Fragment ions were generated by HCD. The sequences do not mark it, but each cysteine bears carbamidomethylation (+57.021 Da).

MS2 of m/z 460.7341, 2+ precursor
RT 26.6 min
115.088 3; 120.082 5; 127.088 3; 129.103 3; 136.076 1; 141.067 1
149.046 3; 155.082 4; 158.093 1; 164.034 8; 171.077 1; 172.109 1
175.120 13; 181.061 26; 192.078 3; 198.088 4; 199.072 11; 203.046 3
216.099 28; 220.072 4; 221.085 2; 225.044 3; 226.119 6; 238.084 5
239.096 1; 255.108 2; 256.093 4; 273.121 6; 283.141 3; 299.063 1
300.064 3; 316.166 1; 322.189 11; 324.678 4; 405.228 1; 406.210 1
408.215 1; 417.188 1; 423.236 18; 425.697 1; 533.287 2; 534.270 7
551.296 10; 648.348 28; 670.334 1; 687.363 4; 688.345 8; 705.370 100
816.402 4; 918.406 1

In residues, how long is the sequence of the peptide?
8 residues.

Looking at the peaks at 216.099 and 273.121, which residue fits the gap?
Gap 57.022: glycine (G), residue mass 57.021.

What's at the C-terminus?
Residue: arginine (R).

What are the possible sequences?
SQGPQTFR (99%)

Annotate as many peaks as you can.
120.082 is imm F | 127.088 is internal-GP-CO | 155.082 is internal-GP | 158.093 is y1-NH3 | 175.120 is y1 | 198.088 is b2-H2O | 199.072 is b2-NH3 | 216.099 is b2 | 226.119 is internal-PQ | 255.108 is b3-H2O | 256.093 is b3-NH3 | 273.121 is b3 | 283.141 is internal-QGP | 316.166 is y5-NH3++ | 322.189 is y2 | 324.678 is y5++ | 405.228 is y3-H2O | 406.210 is y3-NH3 | 408.215 is y7-H2O++ | 423.236 is y3 | 533.287 is y4-H2O | 534.270 is y4-NH3 | 551.296 is y4 | 648.348 is y5 | 687.363 is y6-H2O | 688.345 is y6-NH3 | 705.370 is y6 | 816.402 is y7-NH3

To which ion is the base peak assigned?
mz=705.370; ion=y6; description=the last 6 residues (GPQTFR), charge 1+

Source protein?
RING-type E3 ubiquitin-protein ligase PPIL2 (PPIL2, Q13356), residues 470 to 477.

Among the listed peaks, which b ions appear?
b2 and b3.